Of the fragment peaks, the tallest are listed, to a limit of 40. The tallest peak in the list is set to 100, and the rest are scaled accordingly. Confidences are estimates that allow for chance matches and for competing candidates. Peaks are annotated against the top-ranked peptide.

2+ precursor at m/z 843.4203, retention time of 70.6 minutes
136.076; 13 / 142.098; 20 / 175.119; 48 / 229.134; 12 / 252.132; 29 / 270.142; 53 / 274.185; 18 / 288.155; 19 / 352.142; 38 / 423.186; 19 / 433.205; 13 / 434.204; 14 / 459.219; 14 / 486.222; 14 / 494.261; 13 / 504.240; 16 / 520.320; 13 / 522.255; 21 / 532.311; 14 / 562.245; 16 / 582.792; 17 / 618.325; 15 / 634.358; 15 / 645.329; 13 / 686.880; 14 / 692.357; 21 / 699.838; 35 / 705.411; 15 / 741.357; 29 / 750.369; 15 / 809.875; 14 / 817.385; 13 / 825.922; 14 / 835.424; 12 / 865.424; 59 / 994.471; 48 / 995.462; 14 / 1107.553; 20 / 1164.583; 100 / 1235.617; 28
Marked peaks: y1 175.119, y2 274.185, y4 520.320, y5 634.358, y6 705.411, y7 865.424, y8 994.471, y9 1107.553, y10 1164.583, y10^2 582.792, y11 1235.617, y11^2 618.325, y12^2 699.838, y13^2 750.369, b3 288.155, b5 522.255, b7 692.357, y13-H2O^2 741.357, b3-H2O 270.142, b4-H2O 433.205, b5-H2O 504.240, a5 494.261, internal STYA 423.186, Imm-Y 136.076
Peptide call: VSTYAGLEC(cam)ANFVVR
Confidence in the match: 0.99
Mods: carbamidomethylation on C9
Mass error: +1.0 ppm
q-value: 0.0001
Observed mass: 1684.826 Da
Residues whose order the peaks leave open: V1-S2, F12-V13

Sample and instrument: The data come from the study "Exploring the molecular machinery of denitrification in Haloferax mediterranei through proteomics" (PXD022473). The sample was obtained from Haloferax mediterranei ATCC 33500. Conditions of this sample: strain: R-4 (ATCC 33500); material: membrane fraction (detergent micelles); genotype: wild type; treatment: anaerobic with 50 mM nitrate (denitrifying); time: 6 days anaerobic incubation; medium: 20% salt water with 0.5% yeast extract; extract: Triton X-100 solubilised membrane proteins; method: reversed-phase peptide LC, positive ESI QTOF, Auto MS/MS. Digestion enzyme: trypsin. Dissociation method: CID.